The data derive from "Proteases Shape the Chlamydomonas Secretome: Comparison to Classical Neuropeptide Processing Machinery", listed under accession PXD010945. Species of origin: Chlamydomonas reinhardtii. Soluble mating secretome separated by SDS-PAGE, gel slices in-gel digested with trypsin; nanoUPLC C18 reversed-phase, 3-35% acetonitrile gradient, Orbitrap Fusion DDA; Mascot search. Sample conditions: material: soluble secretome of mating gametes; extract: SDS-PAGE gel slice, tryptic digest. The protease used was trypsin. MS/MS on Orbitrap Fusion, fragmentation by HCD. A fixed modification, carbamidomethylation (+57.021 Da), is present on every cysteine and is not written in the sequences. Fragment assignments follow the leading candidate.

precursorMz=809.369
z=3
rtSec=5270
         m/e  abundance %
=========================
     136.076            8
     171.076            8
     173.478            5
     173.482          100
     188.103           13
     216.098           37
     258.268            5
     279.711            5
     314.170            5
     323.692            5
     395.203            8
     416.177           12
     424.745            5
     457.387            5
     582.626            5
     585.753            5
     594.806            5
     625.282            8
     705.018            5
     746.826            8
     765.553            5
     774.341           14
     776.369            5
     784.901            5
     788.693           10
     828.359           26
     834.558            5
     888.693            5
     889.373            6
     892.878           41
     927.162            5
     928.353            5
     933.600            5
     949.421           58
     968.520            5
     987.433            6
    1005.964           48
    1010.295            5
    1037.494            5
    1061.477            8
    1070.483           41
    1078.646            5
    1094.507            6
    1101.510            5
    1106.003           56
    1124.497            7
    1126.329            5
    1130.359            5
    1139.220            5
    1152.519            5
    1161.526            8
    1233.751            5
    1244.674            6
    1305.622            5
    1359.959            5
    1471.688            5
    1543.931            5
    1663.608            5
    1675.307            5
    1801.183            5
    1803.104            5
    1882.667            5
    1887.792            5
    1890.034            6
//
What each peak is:
  395.203 y3
  774.341 y6
  889.373 y7
  625.282 y10^2+
  746.826 y12^2+
  828.359 y13^2+
  892.878 y14^2+
  949.421 y15^2+
  1005.964 y16^2+
  1070.483 y17^2+
  1106.003 y18^2+
  216.098 b2
  416.177 b4
  1061.477 y17-H2O^2+
  188.103 a2
  314.170 internal AEL
  136.076 imm(Y)
Assignment: NTAELIEYNEGRFDSYEYGR
How sure: secure
Modifications: none | Intensity explained: 53% | Backbone bonds with an ion: 11 of 19 | From protein: plant cystathionine gamma-synthase (CHLRE_03g144627v5, A8J355) | Protein positions: 111-130 | Taxon: Chlamydomonas reinhardtii | Order not fixed by the main ion series: N1-T2, N9-E10, G11-F13, S15-E17, Y18-R20